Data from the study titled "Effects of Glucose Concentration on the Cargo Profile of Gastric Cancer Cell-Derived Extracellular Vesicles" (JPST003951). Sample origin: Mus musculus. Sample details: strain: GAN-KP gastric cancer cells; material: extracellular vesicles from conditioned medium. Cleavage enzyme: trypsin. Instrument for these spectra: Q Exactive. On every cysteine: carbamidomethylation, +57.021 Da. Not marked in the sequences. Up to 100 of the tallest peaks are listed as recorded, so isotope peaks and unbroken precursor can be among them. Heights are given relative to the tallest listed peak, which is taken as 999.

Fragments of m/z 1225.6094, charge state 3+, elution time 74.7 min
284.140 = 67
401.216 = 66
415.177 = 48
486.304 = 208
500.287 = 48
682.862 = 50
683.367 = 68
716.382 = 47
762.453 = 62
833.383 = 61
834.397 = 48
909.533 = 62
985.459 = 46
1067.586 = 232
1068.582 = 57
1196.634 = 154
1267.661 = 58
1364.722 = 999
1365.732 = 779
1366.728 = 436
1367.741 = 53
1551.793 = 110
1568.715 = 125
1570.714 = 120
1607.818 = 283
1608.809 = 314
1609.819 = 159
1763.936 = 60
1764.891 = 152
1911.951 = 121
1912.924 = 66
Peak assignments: 1364.72 y12, 1365.73 y12 isotope, 1366.73 y12 2nd isotope, 1608.81 y14 isotope, 1607.82 y14, 1067.59 y9, 486.30 y4, 1609.82 y14 2nd isotope, 1196.63 y10, 1568.72 b12, 683.37 y12++ isotope, 284.14 int. PW, 401.22 int. PVFG, 909.53 y7, 762.45 y6, 833.38 b13++, 1763.94 y16, 1267.66 y11, 1068.58 y9 isotope, 1367.74 y12 3rd isotope, 682.86 y12++, 500.29 int. PVFGV
Best match: KKPWMTFCSSEWPVFGVGWPAEGTFYLPTIR
How sure: 90%
Calculated mass: 3673.7890 Da
Matched intensity: 85%
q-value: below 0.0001
From protein: LOC72520 protein (LOC72520, Q811J2)
Residues: 81-111
Neutral mass: 3673.806 Da
Order not shown by the fragments: K1-W12, V14-F15, G16-V17, G18-W19, G23-T24, Y26-L27, P28-R31